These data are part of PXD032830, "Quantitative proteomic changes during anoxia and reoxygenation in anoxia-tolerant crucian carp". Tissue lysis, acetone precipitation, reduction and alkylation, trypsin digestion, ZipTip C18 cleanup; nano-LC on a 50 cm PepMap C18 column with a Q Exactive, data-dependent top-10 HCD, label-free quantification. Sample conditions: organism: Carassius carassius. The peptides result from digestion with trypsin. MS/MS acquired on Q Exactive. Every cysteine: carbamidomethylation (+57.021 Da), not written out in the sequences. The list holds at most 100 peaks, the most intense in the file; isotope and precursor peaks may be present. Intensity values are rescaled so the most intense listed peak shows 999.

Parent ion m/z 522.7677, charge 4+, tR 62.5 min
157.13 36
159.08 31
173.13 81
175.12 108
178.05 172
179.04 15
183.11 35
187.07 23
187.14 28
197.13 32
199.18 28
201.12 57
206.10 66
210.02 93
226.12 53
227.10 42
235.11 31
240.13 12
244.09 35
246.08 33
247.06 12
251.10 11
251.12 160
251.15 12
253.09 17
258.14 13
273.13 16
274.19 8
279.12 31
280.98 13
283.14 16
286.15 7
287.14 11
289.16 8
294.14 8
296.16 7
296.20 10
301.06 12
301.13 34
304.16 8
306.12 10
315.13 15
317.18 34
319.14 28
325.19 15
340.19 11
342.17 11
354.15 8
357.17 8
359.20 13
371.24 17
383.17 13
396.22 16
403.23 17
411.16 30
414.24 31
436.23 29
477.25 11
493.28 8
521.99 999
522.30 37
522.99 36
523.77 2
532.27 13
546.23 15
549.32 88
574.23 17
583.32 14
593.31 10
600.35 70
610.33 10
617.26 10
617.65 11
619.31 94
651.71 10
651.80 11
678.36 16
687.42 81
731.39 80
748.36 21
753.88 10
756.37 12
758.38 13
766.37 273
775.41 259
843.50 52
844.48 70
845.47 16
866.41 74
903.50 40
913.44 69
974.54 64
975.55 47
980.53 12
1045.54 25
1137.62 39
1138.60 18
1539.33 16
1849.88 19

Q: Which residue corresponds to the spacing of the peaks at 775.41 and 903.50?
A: The gap amounts to 128.09; the matching residue is lysine (K) at residue mass 128.09.

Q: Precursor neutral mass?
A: Result 2087.042 Da; calc: (m/z − 1.00728) × 4.

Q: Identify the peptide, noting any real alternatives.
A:
1) ADQLISADHYAKPEIFNR [0.99]

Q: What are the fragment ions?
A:
y6 775.41
y1 175.12
y4 549.32
y8 974.54
y7 903.50
y9 1137.62
a2 159.08
internal SADH 411.16
y3 436.23
b2 187.07
y5 678.36
b3 315.13
y6-NH3 758.38
internal PEI 340.19
a3 287.14
b6-H2O 610.33
y2 289.16

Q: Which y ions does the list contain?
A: y1, y2, y3, y4, y5, y6, y7, y8 and y9.